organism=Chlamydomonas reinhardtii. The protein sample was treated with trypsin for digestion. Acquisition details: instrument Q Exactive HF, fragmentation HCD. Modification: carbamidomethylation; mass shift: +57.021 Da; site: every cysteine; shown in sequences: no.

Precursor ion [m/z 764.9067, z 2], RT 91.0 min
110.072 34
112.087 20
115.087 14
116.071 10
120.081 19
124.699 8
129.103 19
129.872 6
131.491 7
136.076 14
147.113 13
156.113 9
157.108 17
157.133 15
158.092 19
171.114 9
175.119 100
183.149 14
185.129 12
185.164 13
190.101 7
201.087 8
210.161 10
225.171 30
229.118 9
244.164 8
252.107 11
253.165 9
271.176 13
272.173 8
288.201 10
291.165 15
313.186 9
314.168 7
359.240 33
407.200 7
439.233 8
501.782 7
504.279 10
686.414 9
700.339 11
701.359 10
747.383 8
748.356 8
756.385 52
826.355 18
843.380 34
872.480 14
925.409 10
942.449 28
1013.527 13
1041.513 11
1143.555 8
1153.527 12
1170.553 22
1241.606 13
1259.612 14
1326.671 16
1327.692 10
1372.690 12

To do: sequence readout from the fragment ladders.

Converting the precursor at m/z 764.9067 (2+) to neutral mass gives 1527.799 Da.

The y-ion series, read from the C-terminus, with a start of 19.018 (water plus a proton):
y1 175.119: +156.101 = R
y2 288.201: +113.082 = L/I
y3 359.240: +71.039 = A
y? 686.414: +327.174 = a gap, left open
y? 872.480: +186.066 = a gap that could be W, or A + D, or E + G
y? 1259.612: +387.132 = a gap, left open
y? 1372.690: +113.078 = L/I
Delta (MH+ - last y): 156.12 = R

From a start of one proton (1.007), the b ions read from the N-terminal end:
b? 843.380: +842.373 = a gap, left open
b? 942.449: +99.069 = V
b? 1041.513: +99.064 = V
b? 1170.553: +129.040 = E
b? 1241.606: +71.053 = A
Remaining mass between the last b ion and MH+ - H2O: 269.19 = a gap that could be L/I + R

Reading, N- to C-terminus: RL<387.132><186.066>VVEALR (unresolved stretches are given as masses). L stands for leucine or isoleucine, which have the same mass.

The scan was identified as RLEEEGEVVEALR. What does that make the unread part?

EEE weighs 387.128, for the gap of 387.132.
GE weighs 186.064, for the gap of 186.066.
Its calculated mass is 1527.789 Da, and the precursor gives 1527.799.

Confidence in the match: 99%
Peak identities:
imm. R-NH3 112.087
y1-H2O 157.108
int AL-CO 157.133
y1-NH3 158.092
y1 175.119
int AL 185.129
int EA 201.087
int EV 229.118
b2-NH3 253.165
y2-NH3 271.176
y2 288.201
int EAL 314.168
y3 359.240
y6 686.414
p-NH3 2+ 756.385
b7-NH3 826.355
b7 843.380
y8 872.480
b8-NH3 925.409
b8 942.449
a9 1013.527
b9 1041.513
b10-NH3 1153.527
b10 1170.553
b11 1241.606
y11 1259.612
y12 1372.690